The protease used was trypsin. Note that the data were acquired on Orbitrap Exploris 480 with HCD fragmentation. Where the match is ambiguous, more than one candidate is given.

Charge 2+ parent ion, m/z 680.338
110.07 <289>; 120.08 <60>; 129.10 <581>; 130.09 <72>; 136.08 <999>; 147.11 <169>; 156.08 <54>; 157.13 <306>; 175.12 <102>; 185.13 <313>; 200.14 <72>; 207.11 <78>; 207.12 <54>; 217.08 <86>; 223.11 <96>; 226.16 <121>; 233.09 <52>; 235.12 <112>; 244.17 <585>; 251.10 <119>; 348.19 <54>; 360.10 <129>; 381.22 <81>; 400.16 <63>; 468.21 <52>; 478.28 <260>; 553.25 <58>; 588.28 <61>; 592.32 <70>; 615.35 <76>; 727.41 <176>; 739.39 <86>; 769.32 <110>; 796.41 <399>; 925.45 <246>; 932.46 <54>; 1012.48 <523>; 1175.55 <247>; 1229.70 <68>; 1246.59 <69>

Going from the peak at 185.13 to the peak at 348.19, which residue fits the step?
That is a gap of 163.06, so it matches tyrosine (Y) (residue mass 163.06).

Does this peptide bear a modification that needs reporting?
No modifications to list.

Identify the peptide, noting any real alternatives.
LAYSEGFNPHPK
P(correct): 0.99

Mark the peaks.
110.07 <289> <imm(H)>; 120.08 <60> <imm(F)>; 129.10 <581> <y1-H2O>; 130.09 <72> <y1-NH3>; 136.08 <999> <imm(Y)>; 147.11 <169> <y1>; 156.08 <54> <?>; 157.13 <306> <a2>; 175.12 <102> <?>; 185.13 <313> <b2>; 200.14 <72> <?>; 207.11 <78> <?>; 207.12 <54> <int(PH-CO)>; 217.08 <86> <int(SE)>; 223.11 <96> <int(YS-CO)>; 226.16 <121> <y2-H2O>; 233.09 <52> <int(YS-H2O)>; 235.12 <112> <int(PH)>; 244.17 <585> <y2>; 251.10 <119> <int(YS)>; 348.19 <54> <b3>; 360.10 <129> <?>; 381.22 <81> <y3>; 400.16 <63> <?>; 468.21 <52> <?>; 478.28 <260> <y4>; 553.25 <58> <?>; 588.28 <61> <y10^2+>; 592.32 <70> <y5>; 615.35 <76> <?>; 727.41 <176> <?>; 739.39 <86> <y6>; 769.32 <110> <?>; 796.41 <399> <y7>; 925.45 <246> <y8>; 932.46 <54> <?>; 1012.48 <523> <y9>; 1175.55 <247> <y10>; 1229.70 <68> <?>; 1246.59 <69> <y11>

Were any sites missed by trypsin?
Missed sites: 0.